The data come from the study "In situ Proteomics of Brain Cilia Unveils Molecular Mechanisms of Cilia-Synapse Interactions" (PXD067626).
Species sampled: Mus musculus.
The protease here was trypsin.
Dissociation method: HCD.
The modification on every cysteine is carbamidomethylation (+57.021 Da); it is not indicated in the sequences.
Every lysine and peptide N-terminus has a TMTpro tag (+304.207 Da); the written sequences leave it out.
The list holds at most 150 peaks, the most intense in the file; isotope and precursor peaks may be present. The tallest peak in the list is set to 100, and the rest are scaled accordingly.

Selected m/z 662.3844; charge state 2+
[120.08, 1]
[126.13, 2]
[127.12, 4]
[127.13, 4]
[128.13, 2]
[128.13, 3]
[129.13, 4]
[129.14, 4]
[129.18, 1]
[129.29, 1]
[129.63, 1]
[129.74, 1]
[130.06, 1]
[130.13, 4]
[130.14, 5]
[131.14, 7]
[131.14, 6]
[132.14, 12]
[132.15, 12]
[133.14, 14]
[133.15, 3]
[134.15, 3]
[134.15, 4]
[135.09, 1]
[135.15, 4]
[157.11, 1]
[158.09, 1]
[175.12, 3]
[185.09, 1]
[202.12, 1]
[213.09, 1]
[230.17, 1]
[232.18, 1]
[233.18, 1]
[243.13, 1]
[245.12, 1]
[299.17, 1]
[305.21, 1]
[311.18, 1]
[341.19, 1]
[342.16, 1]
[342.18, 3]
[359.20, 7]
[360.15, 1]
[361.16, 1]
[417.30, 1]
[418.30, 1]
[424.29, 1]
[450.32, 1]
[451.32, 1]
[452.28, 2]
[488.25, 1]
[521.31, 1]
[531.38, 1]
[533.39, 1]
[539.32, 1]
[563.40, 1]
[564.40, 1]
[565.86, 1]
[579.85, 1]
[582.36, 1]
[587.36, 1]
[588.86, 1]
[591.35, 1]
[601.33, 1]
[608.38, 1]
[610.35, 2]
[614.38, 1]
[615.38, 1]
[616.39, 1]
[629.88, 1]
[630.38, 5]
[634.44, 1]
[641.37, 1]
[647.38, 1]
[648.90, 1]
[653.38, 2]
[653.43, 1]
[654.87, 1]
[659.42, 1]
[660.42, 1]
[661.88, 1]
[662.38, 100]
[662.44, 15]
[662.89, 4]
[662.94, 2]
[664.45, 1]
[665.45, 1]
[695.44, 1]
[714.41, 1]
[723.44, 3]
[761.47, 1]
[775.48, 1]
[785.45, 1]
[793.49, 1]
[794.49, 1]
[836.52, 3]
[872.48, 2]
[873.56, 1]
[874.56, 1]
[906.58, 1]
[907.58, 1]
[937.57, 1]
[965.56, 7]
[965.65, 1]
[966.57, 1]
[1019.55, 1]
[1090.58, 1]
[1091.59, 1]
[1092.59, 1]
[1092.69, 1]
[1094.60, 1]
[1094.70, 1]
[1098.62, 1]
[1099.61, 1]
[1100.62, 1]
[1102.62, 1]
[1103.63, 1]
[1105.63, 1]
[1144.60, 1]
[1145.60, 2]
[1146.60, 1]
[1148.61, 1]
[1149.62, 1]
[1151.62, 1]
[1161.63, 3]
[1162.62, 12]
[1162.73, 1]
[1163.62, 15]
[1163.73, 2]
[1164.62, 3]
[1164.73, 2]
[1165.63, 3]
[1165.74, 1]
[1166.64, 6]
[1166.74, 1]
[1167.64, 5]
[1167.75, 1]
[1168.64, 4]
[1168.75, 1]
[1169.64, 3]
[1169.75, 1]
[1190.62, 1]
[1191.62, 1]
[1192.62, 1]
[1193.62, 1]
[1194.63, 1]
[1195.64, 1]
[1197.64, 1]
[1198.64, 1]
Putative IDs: {"FSALLEPSR": "confident"}
Formula: C54[13C]7H99N13[15N]2O17
Error: +1.8 ppm
Precursor neutral mass: 1322.754 Da
Fragment annotation: 120.08 -> Imm-F; 126.13 -> reporter ion; 127.12 -> reporter ion; 127.13 -> reporter ion; 128.13 -> reporter ion; 128.13 -> reporter ion; 129.13 -> reporter ion; 129.14 -> reporter ion; 130.13 -> reporter ion; 130.14 -> reporter ion; 131.14 -> reporter ion; 131.14 -> reporter ion; 132.14 -> reporter ion; 132.15 -> reporter ion; 133.14 -> reporter ion; 133.15 -> reporter ion; 134.15 -> reporter ion; 134.15 -> reporter ion; 135.15 -> reporter ion; 157.11 -> y1-18; 158.09 -> y1-17; 175.12 -> y1; 245.12 -> y2-17; 305.21 -> whole tag; 341.19 -> y3-18; 342.18 -> y3-17; 359.20 -> y3; 424.29 -> a1; 452.28 -> b1; 488.25 -> y4; 521.31 -> b2-18; 539.32 -> b2; 582.36 -> a3; 601.33 -> y5; 610.35 -> b3; 653.38 -> p-18^2+; 662.38 -> p^2+; 662.89 -> p^2+ iso1; 695.44 -> a4; 714.41 -> y6; 723.44 -> b4; 785.45 -> y7; 836.52 -> b5; 872.48 -> y8; 937.57 -> a6; 965.56 -> b6; 966.57 -> b6 iso1